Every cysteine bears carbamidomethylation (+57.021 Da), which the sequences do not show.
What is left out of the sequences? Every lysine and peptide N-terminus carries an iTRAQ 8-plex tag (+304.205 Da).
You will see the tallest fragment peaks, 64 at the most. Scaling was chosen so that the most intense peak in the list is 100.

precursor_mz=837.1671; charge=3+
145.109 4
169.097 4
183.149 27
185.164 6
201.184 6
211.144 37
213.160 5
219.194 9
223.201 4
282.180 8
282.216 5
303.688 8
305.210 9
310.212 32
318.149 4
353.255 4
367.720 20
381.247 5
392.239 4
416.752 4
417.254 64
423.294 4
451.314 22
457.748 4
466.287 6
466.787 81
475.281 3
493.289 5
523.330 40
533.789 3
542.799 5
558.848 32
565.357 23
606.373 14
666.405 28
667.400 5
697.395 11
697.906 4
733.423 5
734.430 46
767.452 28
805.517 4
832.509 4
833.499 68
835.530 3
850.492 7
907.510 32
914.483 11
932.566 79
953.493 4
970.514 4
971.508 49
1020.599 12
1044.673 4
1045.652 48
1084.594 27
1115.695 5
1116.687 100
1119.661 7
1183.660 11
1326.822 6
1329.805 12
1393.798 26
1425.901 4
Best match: STIQVVLAPIVIGM[Oxidation]TTNK
Assignment confidence: secure, 99%
Modified residues: oxidation on M14
Molecular formula: C98[13C]14H197N27[15N]2O32S
Species: Phaeodactylum tricornutum
Precursor neutral mass: 2508.479 Da
Identified fragments: 169.10 -> int AP, 183.15 -> int PI-CO, 185.16 -> int VL-CO, 211.14 -> int PI, 213.16 -> int VL, 282.18 -> int LAP, 305.21 -> cleaved tag, 310.21 -> int PIV, 318.15 -> int IGM[Oxidation], 381.25 -> int VLAP, 392.24 -> b1, 423.29 -> int PIVI, 451.31 -> y1, 457.75 -> y5^2+, 475.28 -> b2-H2O, 493.29 -> b2, 533.79 -> y7-H2O^2+, 542.80 -> y7^2+, 565.36 -> y2, 606.37 -> b3, 666.41 -> y3, 697.40 -> y10^2+, 734.43 -> b4, 767.45 -> y4, 833.50 -> b5, 850.49 -> y5-CH4SO, 907.51 -> y6-CH4SO, 914.48 -> y5, 932.57 -> b6, 953.49 -> y6-H2O, 971.51 -> y6, 1020.60 -> y7-CH4SO, 1045.65 -> b7, 1084.59 -> y7, 1116.69 -> b8, 1119.66 -> y8-CH4SO, 1183.66 -> y8, 1326.82 -> b10, 1329.81 -> y10-CH4SO, 1393.80 -> y10, 1425.90 -> b11

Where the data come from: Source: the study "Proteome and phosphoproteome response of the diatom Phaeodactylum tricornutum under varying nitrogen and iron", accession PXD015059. Species: Phaeodactylum tricornutum. The sample: material: cells. Cleaved with trypsin. The instrument in this experiment was LTQ Orbitrap Velos.